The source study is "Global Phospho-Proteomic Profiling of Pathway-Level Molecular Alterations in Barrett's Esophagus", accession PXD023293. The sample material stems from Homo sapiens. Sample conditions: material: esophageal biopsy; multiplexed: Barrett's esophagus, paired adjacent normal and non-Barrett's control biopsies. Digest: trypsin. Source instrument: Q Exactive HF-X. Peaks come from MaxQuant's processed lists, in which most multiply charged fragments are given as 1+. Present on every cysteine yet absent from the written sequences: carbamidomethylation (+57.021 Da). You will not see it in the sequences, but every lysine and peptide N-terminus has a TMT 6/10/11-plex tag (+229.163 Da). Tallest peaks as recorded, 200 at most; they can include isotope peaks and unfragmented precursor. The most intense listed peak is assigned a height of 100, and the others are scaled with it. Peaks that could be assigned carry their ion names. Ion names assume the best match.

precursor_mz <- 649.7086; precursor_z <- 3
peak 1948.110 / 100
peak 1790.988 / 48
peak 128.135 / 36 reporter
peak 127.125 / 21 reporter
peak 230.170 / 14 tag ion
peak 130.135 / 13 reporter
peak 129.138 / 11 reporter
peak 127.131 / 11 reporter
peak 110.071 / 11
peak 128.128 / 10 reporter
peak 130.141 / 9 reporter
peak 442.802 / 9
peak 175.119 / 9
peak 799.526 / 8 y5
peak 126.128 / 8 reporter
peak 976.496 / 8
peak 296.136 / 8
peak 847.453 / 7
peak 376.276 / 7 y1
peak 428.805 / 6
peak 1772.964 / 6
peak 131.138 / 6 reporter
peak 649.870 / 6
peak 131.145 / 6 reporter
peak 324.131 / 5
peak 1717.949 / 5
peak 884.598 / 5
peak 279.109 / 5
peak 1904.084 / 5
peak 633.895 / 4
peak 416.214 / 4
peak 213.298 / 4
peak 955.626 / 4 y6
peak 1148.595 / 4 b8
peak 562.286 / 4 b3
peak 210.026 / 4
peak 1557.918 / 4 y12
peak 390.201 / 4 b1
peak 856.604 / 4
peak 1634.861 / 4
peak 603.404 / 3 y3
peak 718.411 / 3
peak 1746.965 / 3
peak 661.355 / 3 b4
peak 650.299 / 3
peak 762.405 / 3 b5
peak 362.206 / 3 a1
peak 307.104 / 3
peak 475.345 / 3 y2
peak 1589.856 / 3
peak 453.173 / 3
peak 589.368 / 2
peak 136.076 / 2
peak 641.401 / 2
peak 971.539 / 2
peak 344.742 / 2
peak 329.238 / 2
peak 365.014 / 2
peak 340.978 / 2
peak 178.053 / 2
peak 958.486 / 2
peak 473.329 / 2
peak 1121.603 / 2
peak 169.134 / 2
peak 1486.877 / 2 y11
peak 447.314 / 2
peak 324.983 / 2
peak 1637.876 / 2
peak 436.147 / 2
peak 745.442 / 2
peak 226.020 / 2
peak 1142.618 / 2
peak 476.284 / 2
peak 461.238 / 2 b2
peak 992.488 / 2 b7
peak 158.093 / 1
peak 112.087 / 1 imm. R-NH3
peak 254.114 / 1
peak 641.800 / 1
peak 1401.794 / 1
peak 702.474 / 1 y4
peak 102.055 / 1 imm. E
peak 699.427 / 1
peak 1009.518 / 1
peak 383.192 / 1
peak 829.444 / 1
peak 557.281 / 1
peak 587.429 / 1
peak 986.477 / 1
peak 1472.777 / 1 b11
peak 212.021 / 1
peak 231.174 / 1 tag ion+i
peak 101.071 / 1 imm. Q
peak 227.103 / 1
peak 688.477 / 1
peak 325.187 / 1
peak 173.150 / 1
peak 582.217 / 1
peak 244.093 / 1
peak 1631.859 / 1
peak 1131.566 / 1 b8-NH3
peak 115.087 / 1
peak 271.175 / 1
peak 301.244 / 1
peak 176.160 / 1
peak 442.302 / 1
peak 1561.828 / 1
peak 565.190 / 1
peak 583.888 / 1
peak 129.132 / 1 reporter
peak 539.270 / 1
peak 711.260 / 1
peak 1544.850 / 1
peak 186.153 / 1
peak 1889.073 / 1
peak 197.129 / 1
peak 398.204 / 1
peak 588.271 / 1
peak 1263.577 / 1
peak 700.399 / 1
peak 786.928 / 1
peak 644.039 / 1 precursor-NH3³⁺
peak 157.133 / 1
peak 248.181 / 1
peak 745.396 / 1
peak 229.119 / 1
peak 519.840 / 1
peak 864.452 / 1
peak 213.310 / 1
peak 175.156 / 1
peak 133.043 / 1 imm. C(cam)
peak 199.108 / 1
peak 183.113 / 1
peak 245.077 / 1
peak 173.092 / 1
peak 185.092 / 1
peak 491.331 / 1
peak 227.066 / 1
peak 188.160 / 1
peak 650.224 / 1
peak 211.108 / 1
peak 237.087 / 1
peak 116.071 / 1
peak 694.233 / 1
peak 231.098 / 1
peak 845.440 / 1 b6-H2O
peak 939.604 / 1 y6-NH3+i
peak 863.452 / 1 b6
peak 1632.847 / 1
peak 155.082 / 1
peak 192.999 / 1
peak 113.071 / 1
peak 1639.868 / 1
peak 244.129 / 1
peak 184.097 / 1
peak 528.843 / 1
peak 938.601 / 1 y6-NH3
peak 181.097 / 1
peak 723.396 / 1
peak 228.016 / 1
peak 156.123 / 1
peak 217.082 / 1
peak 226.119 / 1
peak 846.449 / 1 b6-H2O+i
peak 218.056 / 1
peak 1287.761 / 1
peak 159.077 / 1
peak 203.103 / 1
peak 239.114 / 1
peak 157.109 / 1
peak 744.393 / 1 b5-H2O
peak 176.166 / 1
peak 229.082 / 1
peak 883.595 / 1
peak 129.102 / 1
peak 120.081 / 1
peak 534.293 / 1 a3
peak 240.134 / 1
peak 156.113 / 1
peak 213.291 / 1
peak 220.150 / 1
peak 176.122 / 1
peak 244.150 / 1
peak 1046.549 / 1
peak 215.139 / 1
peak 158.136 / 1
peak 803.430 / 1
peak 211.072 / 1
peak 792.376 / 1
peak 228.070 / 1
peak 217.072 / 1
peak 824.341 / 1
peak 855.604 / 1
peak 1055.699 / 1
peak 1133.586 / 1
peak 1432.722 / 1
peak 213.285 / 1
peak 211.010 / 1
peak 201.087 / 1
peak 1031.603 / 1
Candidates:
- CATVTTERPVQVK (prob. 90%)
Modifications: only the fixed ones; Molecular formula: C78[13C]8H149N21[15N]2O25S; Bonds covered: 12 of 12; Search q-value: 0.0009; From protein: Exocyst complex component 1 (EXOC1, Q9NV70); Taxon: Homo sapiens; Measured neutral mass: 1946.104 Da; Termini: one end was not made by the enzyme